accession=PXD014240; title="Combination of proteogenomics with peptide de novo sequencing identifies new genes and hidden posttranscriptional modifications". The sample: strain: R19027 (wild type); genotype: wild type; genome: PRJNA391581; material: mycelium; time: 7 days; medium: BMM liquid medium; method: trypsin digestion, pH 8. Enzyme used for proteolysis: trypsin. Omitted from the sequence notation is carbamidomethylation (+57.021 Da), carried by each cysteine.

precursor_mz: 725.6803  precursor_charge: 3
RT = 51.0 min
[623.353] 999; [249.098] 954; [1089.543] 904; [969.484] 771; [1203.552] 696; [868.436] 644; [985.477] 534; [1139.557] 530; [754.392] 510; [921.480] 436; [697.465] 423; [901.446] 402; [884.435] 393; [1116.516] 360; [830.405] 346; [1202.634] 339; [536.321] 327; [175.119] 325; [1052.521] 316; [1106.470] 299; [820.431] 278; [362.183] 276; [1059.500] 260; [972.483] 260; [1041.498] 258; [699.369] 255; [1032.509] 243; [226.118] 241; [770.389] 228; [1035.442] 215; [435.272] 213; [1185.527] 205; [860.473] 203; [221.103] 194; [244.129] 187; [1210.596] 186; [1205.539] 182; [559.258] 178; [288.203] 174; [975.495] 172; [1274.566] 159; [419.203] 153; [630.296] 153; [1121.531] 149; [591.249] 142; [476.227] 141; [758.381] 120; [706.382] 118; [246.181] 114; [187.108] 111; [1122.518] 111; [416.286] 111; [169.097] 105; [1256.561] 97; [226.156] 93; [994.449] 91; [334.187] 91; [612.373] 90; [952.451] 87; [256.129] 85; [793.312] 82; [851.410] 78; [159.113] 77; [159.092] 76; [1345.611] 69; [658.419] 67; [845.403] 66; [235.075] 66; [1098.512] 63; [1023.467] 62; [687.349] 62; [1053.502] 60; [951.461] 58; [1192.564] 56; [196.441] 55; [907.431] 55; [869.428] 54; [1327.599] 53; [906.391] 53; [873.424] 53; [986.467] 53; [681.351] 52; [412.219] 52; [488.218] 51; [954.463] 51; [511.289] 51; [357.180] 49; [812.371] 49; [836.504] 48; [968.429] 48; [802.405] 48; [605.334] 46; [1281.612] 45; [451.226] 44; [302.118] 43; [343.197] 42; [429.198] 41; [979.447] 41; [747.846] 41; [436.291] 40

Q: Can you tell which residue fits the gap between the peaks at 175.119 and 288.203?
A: The residue mass of leucine or isoleucine (L/I) is 113.084, which matches the gap of 113.084.

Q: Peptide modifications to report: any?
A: Yes. To be listed: oxidation on M12.

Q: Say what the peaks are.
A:
ion	m/z
y1+ +R	175.119
y2+ +L	288.203
y3+ +F	435.272
y4+ +T	536.321
y5+ +S	623.353
y6+ +M	754.392
y7+ +N	868.436
y8+ +T	969.484
y9+ +M[Oxidation]	1116.516
y10+ +S	1203.552
y12+ +AA	1345.611
b3+ +VDK	343.197
b5+ +PA	511.289
b7+ +ST	699.369
b8+ +M	830.405
b9+ +A	901.446
b9++	451.226
b10+ +A	972.483
y5-H2O+	605.334
y7-NH3+	851.410
y8-NH3+	952.451
y9-CH4SO+	1052.521
y9-H2O+	1098.512
y10-CH4SO+	1139.557
y10-H2O+	1185.527
y11-CH4SO+	1210.596
b7-H2O+	681.351
b10-H2O+	954.463
b11-H2O+	1041.498
a2+	187.108
internal PA	169.097
internal KP	226.156
internal SM[Oxidation]	235.075
internal DK	244.129
internal PAS	256.129
internal PAST	357.180
internal DKPA	412.219
internal PASTM	488.218
internal PASTMA	559.258

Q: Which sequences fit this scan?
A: VDKPASTMAASM[Oxidation]TNMSTFLR (90%); or VDKPASTMAASMTNM[Oxidation]STFLR (10%)
These differ only in where the modification sits.

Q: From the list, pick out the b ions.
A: b3, b5, b7, b8, b9 and b10.

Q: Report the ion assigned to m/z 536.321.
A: For m/z 536.321, the assignment is y4+: the last 4 residues (TFLR), charge 1+.